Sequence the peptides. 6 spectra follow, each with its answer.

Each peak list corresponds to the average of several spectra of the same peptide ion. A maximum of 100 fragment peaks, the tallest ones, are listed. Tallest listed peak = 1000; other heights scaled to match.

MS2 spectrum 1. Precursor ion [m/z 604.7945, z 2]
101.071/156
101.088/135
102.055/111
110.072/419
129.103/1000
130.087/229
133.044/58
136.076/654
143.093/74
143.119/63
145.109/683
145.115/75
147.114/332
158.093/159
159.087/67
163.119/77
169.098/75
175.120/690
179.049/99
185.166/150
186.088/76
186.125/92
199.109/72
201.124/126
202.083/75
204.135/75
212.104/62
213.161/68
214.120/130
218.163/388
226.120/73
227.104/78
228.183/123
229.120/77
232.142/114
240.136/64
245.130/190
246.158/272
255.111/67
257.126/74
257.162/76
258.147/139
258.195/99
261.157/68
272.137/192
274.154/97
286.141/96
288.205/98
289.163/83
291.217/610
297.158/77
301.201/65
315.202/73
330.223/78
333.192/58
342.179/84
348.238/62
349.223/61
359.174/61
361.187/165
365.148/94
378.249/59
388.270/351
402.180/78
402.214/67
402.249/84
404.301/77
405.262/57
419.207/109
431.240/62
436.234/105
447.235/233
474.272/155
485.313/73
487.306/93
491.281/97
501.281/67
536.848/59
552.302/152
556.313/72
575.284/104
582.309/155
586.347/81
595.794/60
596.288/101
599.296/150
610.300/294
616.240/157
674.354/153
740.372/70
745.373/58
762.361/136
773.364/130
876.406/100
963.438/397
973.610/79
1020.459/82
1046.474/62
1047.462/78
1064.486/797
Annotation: immonium Y at 136.076, cleaved tag at 145.109, y1-NH3 at 158.093, y1 at 175.120, a1 at 218.163, b1 at 246.158, y2-NH3 at 272.137, y2 at 289.163, b2 at 333.192, int(SNY) at 365.148, y3-NH3 at 419.207, y3 at 436.234, b3 at 447.235, a4 at 582.309, parent-H2O++ at 595.794, parent-NH3++ at 596.288, y4 at 599.296, b4 at 610.300, a5 at 745.373, y5 at 762.361, b5 at 773.364, y6 at 876.406, y7 at 963.438
Proposed sequence: [+144.1021]-TSNYYFNR [confident]

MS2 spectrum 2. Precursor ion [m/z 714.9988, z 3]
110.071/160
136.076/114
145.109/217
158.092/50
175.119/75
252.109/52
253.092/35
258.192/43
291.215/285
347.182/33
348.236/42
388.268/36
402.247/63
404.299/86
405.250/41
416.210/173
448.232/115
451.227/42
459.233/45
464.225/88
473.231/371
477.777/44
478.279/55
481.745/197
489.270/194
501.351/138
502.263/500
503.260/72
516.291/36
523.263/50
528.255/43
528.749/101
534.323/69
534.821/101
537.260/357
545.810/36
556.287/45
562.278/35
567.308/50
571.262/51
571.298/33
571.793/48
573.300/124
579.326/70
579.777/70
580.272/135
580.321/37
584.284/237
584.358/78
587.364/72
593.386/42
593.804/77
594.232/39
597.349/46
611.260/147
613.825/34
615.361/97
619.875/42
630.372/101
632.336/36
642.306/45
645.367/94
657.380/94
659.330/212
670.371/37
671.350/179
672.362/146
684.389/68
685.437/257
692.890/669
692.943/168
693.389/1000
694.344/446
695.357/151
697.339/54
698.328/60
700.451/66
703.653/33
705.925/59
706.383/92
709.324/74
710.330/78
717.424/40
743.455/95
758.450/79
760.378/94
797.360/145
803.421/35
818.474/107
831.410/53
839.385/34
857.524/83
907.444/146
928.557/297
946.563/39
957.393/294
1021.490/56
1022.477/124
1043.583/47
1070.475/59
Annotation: immonium H at 110.071, immonium Y at 136.076, cleaved tag at 145.109, y1-NH3 at 158.092, y1 at 175.119, b2-H2O at 347.182, b6++ at 416.210, b3-H2O at 448.232, y3 at 451.227, b7-H2O++ at 464.225, b7++ at 473.231, b8-H2O++ at 528.255, b8-NH3++ at 528.749, b8++ at 537.260, b4 at 579.326, b4 isotope at 580.321, b9++ at 593.804, y4-NH3 at 594.232, y4 at 611.260, parent-NH3+++ at 709.324, y5 at 710.330, y6 at 797.360, a6 at 803.421, b6 at 831.410, y7 at 957.393, y8 at 1070.475
Proposed sequence: [+144.1021]-YGTIDHNQIC[+57.0215]SVC[+57.0215]FER [confident]

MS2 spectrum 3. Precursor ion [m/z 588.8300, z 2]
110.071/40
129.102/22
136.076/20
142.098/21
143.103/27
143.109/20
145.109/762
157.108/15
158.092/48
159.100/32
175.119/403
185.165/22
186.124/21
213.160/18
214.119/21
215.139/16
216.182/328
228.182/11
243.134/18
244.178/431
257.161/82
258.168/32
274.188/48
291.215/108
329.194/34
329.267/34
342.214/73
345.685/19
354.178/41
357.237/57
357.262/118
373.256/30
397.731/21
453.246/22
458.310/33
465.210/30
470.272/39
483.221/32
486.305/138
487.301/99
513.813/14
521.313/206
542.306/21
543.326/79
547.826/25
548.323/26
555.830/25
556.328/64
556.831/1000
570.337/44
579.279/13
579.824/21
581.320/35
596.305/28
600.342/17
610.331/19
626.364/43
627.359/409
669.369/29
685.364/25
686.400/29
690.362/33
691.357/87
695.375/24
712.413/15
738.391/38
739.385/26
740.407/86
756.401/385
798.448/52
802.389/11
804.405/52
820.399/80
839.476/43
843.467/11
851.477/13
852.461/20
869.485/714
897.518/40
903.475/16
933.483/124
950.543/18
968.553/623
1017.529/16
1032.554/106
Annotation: cleaved tag at 145.109, y1-H2O at 157.108, y1-NH3 at 158.092, y1 at 175.119, a1 at 216.182, b1 at 244.178, y2-NH3 at 257.161, y2-NH3 isotope at 258.168, y2 at 274.188, a2 at 329.267, b2 at 357.262, y3 at 373.256, a3 at 458.310, y4-NH3 at 470.272, b3 at 486.305, y4 at 487.301, b4 at 543.326, parent-CH4SO++ at 556.831, y5-CH4SO at 570.337, parent-H2O++ at 579.824, b5-CH4SO at 626.364, y6-CH4SO at 627.359, b5 at 690.362, y6 at 691.357, b6-CH4SO at 740.407, y7-CH4SO at 756.401, y7-H2O at 802.389, b6 at 804.405, y7 at 820.399, b7-CH4SO at 839.476, y8-CH4SO at 869.485, b7 at 903.475, y8 at 933.483
Proposed sequence: [+144.1021]-VIEGM[+15.9949]NVVR [confident]

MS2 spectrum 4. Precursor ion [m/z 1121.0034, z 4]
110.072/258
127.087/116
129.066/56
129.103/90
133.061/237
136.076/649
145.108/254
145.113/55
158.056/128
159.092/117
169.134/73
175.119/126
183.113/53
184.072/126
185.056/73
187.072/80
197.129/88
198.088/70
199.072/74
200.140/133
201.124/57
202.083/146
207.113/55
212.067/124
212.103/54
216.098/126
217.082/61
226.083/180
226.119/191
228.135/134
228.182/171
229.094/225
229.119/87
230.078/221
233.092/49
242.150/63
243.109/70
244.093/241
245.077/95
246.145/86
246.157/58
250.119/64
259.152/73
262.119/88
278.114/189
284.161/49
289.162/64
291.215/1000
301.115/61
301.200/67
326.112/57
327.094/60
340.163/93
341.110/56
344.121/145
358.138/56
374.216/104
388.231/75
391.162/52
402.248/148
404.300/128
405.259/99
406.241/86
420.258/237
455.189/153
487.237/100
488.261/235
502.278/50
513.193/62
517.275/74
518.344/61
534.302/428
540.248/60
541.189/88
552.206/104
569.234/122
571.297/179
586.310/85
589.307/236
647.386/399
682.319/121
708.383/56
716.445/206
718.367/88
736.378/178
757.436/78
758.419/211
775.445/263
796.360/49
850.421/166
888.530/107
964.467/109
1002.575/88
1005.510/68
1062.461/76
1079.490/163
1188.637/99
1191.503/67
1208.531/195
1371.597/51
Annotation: immonium Y at 136.076, cleaved tag at 145.108, int(NS-H2O) at 184.072, int(EG) at 187.072, int(NT-H2O) at 198.088, int(NI-CO) at 200.140, int(NS) at 202.083, int(NT) at 216.098, int(DE-CO) at 217.082, int(NE-H2O) at 226.083, int(PQ) at 226.119, int(NI) at 228.135, int(NN) at 229.094, int(ND) at 230.078, int(IQ) at 242.150, int(QN) at 243.109, int(NE) at 244.093, int(DE) at 245.077, b1 at 246.157, int(YN-CO) at 250.119, int(FN) at 262.119, int(YN) at 278.114, y1 at 291.215, int(GEN) at 301.115, int(PQN) at 340.163, int(NND) at 344.121, int(QND) at 358.138, b2 at 374.216, int(FNE) at 391.162, y2-H2O at 402.248, y2 at 420.258, int(PQND) at 455.189, b3 at 488.261, y3-NH3 at 517.275, y3 at 534.302, int(PQNDN) at 569.234, b4-H2O at 571.297, y9-NH3++ at 586.310, b4 at 589.307, y4 at 647.386, int(PQNDNI) at 682.319, a5 at 708.383, b5-H2O at 718.367, b5 at 736.378, y5-H2O at 757.436, y5-NH3 at 758.419, y5 at 775.445, b6 at 850.421, y6 at 888.530, b7 at 964.467, y7 at 1002.575, b8-NH3 at 1062.461, b8 at 1079.490, y9 at 1188.637, b9-NH3 at 1191.503, b9 at 1208.531, b10 at 1371.597
Proposed sequence: [+144.1021]-TQNTFNNDEYNSFNEPQNDNINYNEEGENIQLNEK[+144.1021] [confident]

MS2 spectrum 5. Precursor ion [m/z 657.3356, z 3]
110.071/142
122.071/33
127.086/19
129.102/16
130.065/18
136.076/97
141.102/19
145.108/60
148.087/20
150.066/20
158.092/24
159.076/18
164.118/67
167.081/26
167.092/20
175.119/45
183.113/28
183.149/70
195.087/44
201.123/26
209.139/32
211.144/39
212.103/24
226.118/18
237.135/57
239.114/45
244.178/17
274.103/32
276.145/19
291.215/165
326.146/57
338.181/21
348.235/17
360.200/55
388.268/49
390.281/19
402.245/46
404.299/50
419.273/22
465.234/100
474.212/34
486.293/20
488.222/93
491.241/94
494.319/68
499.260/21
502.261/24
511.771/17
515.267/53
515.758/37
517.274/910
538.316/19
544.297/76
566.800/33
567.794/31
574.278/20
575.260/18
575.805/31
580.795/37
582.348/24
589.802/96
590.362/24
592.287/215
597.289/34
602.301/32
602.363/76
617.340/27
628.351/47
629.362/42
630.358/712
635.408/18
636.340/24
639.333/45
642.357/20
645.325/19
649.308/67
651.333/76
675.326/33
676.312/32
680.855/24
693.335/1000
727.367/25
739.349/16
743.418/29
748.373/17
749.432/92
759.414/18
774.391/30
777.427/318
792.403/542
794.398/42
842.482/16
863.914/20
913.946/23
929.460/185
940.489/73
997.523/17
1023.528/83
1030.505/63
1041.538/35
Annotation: immonium H at 110.071, immonium Y at 136.076, cleaved tag at 145.108, y1-NH3 at 158.092, int(TG) at 159.076, y1 at 175.119, int(VT-H2O) at 183.113, int(VT) at 201.123, int(HV-CO) at 209.139, int(HV) at 237.135, int(TH) at 239.114, b1 at 244.178, int(TGD) at 274.103, int(THV) at 338.181, y3 at 360.200, b3 at 402.245, y8++ at 465.234, y4-NH3 at 474.212, y4 at 491.241, b4-H2O at 499.260, y9++ at 515.758, b4 at 517.274, y5-H2O at 574.278, y5-NH3 at 575.260, b9-H2O++ at 580.795, b9++ at 589.802, y5 at 592.287, y10++ at 597.289, a5 at 602.363, b5 at 630.358, b10++ at 639.333, parent-H2O+++ at 651.333, y6-H2O at 675.326, y6-NH3 at 676.312, b11-H2O++ at 680.855, y6 at 693.335, y12++ at 727.367, a6 at 749.432, b6-H2O at 759.414, y7-H2O at 774.391, b6 at 777.427, y7 at 792.403, y15++ at 863.914, y8 at 929.460, b7 at 940.489, b8-H2O at 1023.528, y9 at 1030.505, b8 at 1041.538
Proposed sequence: [+144.1021]-VTGDLFYTHVTTMGQR [confident]

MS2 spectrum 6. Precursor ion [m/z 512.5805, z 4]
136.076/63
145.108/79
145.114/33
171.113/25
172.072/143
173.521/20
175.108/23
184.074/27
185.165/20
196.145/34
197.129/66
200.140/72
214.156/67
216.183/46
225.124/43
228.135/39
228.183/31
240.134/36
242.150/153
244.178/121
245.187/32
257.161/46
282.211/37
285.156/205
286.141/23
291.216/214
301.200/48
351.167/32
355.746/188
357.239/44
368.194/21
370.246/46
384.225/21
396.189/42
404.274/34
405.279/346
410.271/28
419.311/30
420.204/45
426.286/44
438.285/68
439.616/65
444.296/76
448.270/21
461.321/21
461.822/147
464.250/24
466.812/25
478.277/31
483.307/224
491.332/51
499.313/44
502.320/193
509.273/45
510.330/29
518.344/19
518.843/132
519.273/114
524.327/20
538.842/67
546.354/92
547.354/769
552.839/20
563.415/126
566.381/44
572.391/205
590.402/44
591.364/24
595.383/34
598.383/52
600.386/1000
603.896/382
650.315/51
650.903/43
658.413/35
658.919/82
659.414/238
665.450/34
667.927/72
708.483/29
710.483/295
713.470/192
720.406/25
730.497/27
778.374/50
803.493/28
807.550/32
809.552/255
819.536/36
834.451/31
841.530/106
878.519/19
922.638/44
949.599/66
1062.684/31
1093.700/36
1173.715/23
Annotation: cleaved tag at 145.108, int(LG) at 171.113, int(GN) at 172.072, int(NI-CO) at 200.140, int(LQ-CO) at 214.156, a1 at 216.183, int(NI) at 228.135, int(LQ) at 242.150, b1 at 244.178, y2++ at 282.211, int(LGN) at 285.156, y1 at 291.216, y3++ at 355.746, int(GNIV) at 384.225, y4++ at 405.279, b3-H2O at 426.286, b3 at 444.296, y5++ at 461.822, y6-NH3++ at 510.330, y6++ at 518.843, y7-NH3++ at 538.842, y7++ at 547.354, y2 at 563.415, a5 at 572.391, y8-NH3++ at 595.383, b5 at 600.386, y8++ at 603.896, y9-NH3++ at 659.414, y9++ at 667.927, y3 at 710.483, b6 at 713.470, y4 at 809.552, b7 at 841.530, y5 at 922.638, y7 at 1093.700
Proposed sequence: [+144.1021]-VISGVLQLGNIVFK[+144.1021]K[+144.1021] [confident]

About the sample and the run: The sample derives from Plasmodium falciparum. Fragmented by HCD.